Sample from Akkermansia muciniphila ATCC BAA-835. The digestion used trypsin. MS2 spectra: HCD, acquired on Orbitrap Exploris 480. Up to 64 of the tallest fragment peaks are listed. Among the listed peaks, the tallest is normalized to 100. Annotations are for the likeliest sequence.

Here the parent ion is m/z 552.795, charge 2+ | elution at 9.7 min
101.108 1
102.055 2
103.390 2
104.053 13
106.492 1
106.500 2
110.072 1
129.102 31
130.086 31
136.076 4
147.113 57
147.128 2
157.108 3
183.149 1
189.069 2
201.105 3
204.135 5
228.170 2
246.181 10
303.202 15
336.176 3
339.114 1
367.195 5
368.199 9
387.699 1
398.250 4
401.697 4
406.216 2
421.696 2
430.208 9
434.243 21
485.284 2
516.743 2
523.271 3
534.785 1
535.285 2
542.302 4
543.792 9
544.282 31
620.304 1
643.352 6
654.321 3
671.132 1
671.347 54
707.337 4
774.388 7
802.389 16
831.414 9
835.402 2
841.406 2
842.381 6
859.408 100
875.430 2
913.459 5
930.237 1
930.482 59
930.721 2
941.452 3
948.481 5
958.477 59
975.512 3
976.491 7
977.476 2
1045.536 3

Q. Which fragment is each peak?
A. 101.11 (immonium K) | 102.06 (immonium E) | 104.05 (immonium M) | 129.10 (y1-H2O) | 130.09 (y1-NH3) | 147.11 (y1) | 189.07 (internal MG) | 228.17 (y2-H2O) | 246.18 (y2) | 303.20 (y3) | 336.18 (b6^2) | 398.25 (b3) | 401.70 (b7^2) | 421.70 (b8-NH3^2) | 430.21 (b8^2) | 434.24 (y4) | 485.28 (b4) | 542.30 (b5) | 543.79 (parent-H2O^2) | 544.28 (parent-NH3^2) | 620.30 (y6) | 643.35 (a6) | 654.32 (b6-NH3) | 671.35 (b6) | 707.34 (y7) | 774.39 (a7) | 802.39 (b7) | 831.41 (a8) | 835.40 (y8) | 842.38 (b8-NH3) | 859.41 (b8) | 930.48 (a9) | 941.45 (b9-NH3) | 948.48 (y9) | 958.48 (b9)

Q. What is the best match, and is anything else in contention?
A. RLQSGEMGVK
Posterior probability: 0.99

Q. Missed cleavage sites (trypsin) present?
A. 1, C-terminal to R1.

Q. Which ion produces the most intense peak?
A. m/z 859.408 is due to b8, that is, the first 8 residues (RLQSGEMG), charge 1+.

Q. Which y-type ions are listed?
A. y1, y2, y3, y4, y6, y7, y8 and y9.